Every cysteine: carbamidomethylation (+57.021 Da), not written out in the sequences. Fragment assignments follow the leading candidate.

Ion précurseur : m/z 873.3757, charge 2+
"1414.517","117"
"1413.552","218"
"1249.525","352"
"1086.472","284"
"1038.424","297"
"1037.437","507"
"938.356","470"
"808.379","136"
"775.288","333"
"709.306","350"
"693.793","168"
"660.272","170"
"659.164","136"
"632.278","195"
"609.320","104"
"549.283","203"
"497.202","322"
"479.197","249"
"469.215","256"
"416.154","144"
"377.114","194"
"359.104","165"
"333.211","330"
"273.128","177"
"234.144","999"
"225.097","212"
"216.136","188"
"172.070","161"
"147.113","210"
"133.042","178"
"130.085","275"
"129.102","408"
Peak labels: y1 +K = 147.113, y2 +S = 234.144, y3 +V = 333.211, y5 +SE = 549.283, y6 +C = 709.306, y7 +V = 808.379, y9 +DY = 1086.472, y10 +Y = 1249.525, y11^2+ +H = 693.793, b2 +GN = 172.070, b5 +TSH = 497.202, b6 +Y = 660.272, b7 +D = 775.288, b8 +Y = 938.356, b9 +V = 1037.437, b12 +CSE = 1413.552, y1-18 = 129.102, y1-17 = 130.085, y2-18 = 216.136, b5-18 = 479.197, a5 = 469.215, a6 = 632.278, int. SH = 225.097, int. HYD = 416.154, immonium C(cam) = 133.042
Proposed peptide: GNTSHYDYVCSEVSK
Posterior probability: 99%
Modifications: only the fixed ones
Molecular formula: C73H108N20O28S
Cleavages seen: 11 of 14
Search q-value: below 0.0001
Protein: 6,7-dimethyl-8-ribityllumazine synthase (ribH, Q04MR3)
Taxon: Streptococcus pneumoniae
Observed mass: 1744.737 Da
Order taken from the database: G1-N2, T3-S4, S11-E12

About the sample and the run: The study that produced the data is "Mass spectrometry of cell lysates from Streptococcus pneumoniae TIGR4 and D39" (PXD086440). Species listed for the study: Streptococcus pneumoniae TIGR4 and Streptococcus pneumoniae D39. For digestion, trypsin was used. Which instrument? Q Exactive HF.